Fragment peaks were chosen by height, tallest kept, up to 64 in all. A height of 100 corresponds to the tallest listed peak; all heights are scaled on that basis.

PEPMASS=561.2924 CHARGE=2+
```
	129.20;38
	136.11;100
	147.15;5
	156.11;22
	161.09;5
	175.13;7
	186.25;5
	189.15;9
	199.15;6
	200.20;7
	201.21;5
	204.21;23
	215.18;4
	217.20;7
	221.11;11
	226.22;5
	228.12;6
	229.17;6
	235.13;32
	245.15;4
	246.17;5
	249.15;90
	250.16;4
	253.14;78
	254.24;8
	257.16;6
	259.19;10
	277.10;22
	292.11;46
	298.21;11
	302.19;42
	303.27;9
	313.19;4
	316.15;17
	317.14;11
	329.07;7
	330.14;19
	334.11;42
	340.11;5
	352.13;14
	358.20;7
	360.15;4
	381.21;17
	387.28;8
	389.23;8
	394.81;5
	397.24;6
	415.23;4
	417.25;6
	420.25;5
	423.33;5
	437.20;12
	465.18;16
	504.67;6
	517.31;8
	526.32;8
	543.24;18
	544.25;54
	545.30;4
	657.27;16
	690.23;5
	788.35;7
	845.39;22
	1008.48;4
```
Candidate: LYGMIYKPH
Probability: 0.50
Alternatives: LYGMLYKPH 0.50
Leucine and isoleucine cannot be told apart here.
Marked peaks (first sequence):
| m/z | ion |
|---|---|
| 156.11 | y1 +H |
| 253.14 | y2 +P |
| 381.21 | y3 +K |
| 544.25 | y4 +Y |
| 657.27 | y5 +I |
| 788.35 | y6 +M |
| 394.81 | y6^2+ |
| 845.39 | y7 +G |
| 423.33 | y7^2+ |
| 1008.48 | y8 +Y |
| 504.67 | y8^2+ |
| 277.10 | b2 +LY |
| 334.11 | b3 +G |
| 465.18 | b4 +M |
| 235.13 | y2-H2O |
| 259.19 | b2-H2O |
| 316.15 | b3-H2O |
| 249.15 | a2 |
| 437.20 | a4 |
| 136.11 | Imm-Y |
| 545.30 | y4 isotope |

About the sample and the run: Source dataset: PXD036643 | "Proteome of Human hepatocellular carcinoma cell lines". The sample was taken from Homo sapiens. Protein digestion was performed with trypsin. Measured on Q Exactive HF (HCD). MS2 resolution: low (0.5 m/z tolerance).